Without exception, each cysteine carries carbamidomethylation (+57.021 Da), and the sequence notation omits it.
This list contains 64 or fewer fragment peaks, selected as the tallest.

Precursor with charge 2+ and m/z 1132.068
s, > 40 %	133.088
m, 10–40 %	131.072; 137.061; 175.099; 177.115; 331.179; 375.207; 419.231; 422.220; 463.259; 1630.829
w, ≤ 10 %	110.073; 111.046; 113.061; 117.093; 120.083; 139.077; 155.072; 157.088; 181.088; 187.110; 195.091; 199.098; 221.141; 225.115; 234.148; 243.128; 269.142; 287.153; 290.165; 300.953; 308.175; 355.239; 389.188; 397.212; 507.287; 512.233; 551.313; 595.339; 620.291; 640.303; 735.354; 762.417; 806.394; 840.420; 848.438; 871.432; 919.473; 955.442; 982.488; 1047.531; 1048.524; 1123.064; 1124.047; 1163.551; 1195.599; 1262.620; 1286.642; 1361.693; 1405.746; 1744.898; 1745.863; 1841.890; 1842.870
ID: HGINPSEIEAFIDSLQDYSK
How sure: very strong, 99%
PTMs: none | Formula: C100H151N25O35 | Share of listed intensity explained: 17% | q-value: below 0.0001 | Order not fixed by the main ion series: H1-G2, P5-E7, S14-L15, S19-K20
Annotation:
imm(H): 110.073
imm(F): 120.083
b(2)+: 195.091
y(2)+: 234.148
b(3)-H2O+: 290.165
b(3)+: 308.175
y(3)+: 397.212
b(4)+: 422.220
y(4)+: 512.233
y(5)+: 640.303
b(7)+: 735.354
y(7)+: 840.420
b(8)+: 848.438
y(8)+: 955.442
b(10)+: 1048.524
precursor-H2O++: 1123.064
b(11)+: 1195.599
y(11)+: 1286.642
y(16)+: 1841.890

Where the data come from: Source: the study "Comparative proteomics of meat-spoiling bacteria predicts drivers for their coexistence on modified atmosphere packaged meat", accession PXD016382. The protein sample was treated with trypsin for digestion. The fragmentation method was HCD, and the measurements were made on Q Exactive HF-X.